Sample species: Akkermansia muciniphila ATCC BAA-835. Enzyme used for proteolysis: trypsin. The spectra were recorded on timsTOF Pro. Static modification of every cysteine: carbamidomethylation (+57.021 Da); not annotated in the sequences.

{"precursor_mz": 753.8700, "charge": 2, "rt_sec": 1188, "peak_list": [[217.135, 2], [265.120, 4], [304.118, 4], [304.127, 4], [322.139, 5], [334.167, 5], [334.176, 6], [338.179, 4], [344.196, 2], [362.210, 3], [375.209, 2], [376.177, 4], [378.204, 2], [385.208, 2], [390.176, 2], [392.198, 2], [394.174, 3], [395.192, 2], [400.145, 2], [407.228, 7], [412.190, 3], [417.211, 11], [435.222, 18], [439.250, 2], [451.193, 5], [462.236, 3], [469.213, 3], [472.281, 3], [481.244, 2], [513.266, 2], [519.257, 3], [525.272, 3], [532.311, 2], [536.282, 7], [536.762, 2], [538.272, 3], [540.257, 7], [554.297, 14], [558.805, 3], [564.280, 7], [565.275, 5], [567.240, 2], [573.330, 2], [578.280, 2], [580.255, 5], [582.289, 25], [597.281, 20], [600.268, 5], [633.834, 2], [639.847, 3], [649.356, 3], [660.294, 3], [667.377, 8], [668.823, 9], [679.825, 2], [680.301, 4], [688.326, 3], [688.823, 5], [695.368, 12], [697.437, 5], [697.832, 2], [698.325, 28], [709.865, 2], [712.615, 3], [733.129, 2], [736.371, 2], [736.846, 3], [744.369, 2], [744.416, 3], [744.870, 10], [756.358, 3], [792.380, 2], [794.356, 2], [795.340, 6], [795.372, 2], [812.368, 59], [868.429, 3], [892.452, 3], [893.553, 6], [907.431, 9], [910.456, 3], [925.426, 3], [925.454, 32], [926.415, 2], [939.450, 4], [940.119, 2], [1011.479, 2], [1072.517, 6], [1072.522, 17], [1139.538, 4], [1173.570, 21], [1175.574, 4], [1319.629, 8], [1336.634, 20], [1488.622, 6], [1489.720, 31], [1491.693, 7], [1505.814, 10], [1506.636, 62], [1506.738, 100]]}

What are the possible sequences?
LGYTFINTGAMYR (confident)

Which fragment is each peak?
int(GYT-H2O)	304.127
int(GYT)	322.139
b3+	334.176
y2+	338.179
a4+	407.228
b4-H2O+	417.211
b4+	435.222
int(YTFI)	525.272
y9++	536.762
y4+	540.257
a5+	554.297
b5-H2O+	564.280
y10-H2O++	578.280
y5-NH3+	580.255
b5+	582.289
y5+	597.281
a6+	667.377
y11++	668.823
y12-H2O++	688.326
y12-NH3++	688.823
b6+	695.368
y6+	698.325
prec-H2O++	744.870
b7-NH3+	792.380
y7-H2O+	794.356
y7-NH3+	795.340
y7+	812.368
b8-H2O+	892.452
y8-H2O+	907.431
b8+	910.456
y8+	925.454
y9+	1072.522
y10+	1173.570
y11+	1336.634
prec+	1506.738